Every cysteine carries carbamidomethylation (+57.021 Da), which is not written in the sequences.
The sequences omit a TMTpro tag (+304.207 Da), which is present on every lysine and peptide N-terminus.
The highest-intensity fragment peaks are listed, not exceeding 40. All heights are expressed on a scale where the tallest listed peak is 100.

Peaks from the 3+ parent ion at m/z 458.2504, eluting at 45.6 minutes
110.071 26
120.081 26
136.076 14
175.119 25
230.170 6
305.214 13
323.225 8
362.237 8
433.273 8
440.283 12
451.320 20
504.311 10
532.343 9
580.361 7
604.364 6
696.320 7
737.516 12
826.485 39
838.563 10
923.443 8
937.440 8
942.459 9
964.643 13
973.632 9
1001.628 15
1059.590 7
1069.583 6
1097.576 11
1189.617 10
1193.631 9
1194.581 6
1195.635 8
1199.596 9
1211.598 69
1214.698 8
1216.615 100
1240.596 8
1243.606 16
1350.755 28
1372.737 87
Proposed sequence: QALSEIETR + a sodium ion in place of a proton (+21.982 Da) (site open)
How sure: 40%
Runners-up: nothing close
Fragment assignments: y1+ = 175.119; intact tag = 305.214; b1+ = 433.273; b2+ = 504.311; y8-NH3+ = 923.443; a7+ = 1069.583; b7+ = 1097.576; prec+ = 1372.737

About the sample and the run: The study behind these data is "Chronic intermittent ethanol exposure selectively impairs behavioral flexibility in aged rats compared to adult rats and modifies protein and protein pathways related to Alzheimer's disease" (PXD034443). This one is from Rattus norvegicus. Sample details: material: hippocampus; time: young adult (8 weeks old at start); tmt mix: ethanol gavage and water gavage rats; fraction: 16. Digested with trypsin. Spectra were acquired on Q Exactive HF.